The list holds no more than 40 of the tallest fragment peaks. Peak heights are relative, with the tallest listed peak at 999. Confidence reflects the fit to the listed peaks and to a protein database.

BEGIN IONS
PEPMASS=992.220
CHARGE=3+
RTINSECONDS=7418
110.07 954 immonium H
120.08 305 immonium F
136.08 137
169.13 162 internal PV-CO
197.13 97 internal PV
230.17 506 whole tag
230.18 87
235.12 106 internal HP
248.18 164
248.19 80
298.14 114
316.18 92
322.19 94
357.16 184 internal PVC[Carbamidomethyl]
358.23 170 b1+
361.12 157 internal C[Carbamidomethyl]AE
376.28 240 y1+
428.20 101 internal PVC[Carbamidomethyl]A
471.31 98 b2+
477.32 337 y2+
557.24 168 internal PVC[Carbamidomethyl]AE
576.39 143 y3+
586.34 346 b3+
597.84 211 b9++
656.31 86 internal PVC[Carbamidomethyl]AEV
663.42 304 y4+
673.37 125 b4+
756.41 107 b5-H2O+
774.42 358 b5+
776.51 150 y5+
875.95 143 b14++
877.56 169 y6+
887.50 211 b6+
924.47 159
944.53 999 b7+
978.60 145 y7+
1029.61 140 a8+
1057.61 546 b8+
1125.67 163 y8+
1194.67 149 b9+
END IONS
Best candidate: [TMT6plex]-QLDSTIGIHPVC[Carbamidomethyl]AEVFTTLSVTK[TMT6plex] [99%]
Modifications: a TMT 6/10/11-plex tag on the N-terminus, carbamidomethylation on C12 and a TMT 6/10/11-plex tag on K23
Theoretical neutral mass: 2973.6251 Da
Explained intensity: 90%
Bonds covered: 18 of 22
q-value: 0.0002
Protein's organism: Homo sapiens

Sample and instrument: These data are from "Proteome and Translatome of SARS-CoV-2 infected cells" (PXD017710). The biological material was derived from Homo sapiens. Sample conditions: run type: fraction series; material: cells; fraction: 8. Protein digestion was performed with trypsin. Spectra were acquired by HCD fragmentation; the instrument was Q Exactive HF.